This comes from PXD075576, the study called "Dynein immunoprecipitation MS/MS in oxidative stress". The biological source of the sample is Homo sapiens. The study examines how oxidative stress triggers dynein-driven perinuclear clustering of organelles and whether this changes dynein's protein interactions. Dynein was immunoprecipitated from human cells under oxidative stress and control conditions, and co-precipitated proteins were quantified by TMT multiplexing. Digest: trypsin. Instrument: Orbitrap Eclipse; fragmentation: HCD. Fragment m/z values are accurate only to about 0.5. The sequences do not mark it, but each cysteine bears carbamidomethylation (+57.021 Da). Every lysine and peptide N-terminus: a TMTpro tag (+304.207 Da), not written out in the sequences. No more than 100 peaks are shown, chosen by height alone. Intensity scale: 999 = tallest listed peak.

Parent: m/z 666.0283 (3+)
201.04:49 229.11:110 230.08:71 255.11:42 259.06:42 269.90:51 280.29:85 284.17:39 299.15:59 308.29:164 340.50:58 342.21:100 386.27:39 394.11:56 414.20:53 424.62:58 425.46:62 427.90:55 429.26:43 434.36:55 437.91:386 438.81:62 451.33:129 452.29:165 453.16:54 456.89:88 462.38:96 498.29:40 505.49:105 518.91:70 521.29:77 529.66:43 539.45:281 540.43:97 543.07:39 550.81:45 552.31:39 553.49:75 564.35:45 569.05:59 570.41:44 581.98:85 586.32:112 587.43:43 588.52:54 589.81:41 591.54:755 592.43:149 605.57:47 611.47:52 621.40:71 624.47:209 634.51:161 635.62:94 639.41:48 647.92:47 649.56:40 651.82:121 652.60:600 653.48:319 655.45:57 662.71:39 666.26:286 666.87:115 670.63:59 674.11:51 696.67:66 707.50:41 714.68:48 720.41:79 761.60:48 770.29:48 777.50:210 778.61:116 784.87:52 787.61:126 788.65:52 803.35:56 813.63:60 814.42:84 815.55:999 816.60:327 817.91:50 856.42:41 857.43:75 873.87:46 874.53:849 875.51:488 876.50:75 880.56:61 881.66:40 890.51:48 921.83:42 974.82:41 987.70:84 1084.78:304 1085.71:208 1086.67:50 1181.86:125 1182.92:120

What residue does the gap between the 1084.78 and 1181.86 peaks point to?
Peak-to-peak difference 97.08; matches proline (P), residue mass 97.05.

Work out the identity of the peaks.
462.38: y4
777.50: y7
874.53: y8
437.91: y8^2
987.70: y9
1084.78: y10
543.07: y10^2
1181.86: y11
452.29: b1
539.45: b2
652.60: b3
815.55: b4
456.89: b5^2
505.49: b6^2
634.51: b3-H2O
624.47: a3
787.61: a4
591.54: y5 or y11^2
453.16: b1 iso1
540.43: b2 iso1
653.48: b3 iso1
778.61: y7 iso1
816.60: b4 iso1
875.51: y8 iso1
1085.71: y10 iso1

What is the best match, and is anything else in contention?
FSIYPPIPGEESSLR
Chance of being right: 0.99

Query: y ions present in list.
y4, y7, y8, y9, y10 and y11.

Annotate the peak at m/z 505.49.
Peak at m/z 505.49, assigned b6^2: the first 6 residues (FSIYPP), charge 2+.

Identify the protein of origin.
Small ribosomal subunit protein uS11m (MRPS11, P82912), residues 60 to 74.